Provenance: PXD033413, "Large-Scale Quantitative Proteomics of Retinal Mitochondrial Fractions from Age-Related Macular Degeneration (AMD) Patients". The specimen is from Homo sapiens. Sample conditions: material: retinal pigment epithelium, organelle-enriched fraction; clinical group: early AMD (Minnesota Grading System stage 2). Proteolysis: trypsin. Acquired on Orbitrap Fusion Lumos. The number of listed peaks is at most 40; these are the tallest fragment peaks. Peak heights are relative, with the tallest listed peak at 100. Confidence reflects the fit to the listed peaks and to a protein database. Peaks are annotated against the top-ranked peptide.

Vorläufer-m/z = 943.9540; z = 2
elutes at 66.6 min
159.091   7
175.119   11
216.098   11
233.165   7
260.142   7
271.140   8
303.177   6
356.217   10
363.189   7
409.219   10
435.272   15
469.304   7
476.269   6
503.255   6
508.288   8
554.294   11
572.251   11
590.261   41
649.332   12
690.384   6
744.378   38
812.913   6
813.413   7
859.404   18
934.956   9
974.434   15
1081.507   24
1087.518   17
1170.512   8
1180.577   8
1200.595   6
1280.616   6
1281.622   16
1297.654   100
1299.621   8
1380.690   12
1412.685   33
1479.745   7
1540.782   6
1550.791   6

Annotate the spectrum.
175.119 -> y(1)+; 216.098 -> b(3)+; 260.142 -> internal MK; 435.272 -> y(3)+; 572.251 -> b(6)-H2O+; 590.261 -> b(6)+; 649.332 -> y(11)++; 744.378 -> y(6)+; 859.404 -> y(7)+; 934.956 -> precursor-H2O++; 974.434 -> y(8)+; 1087.518 -> y(9)+; 1200.595 -> y(10)+; 1297.654 -> y(11)+; 1412.685 -> y(12)+; 1540.782 -> y(13)+

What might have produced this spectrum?
AGSMKDPLLDDHGDFIR
Assignment confidence: 99%

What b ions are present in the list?
b3 and b6.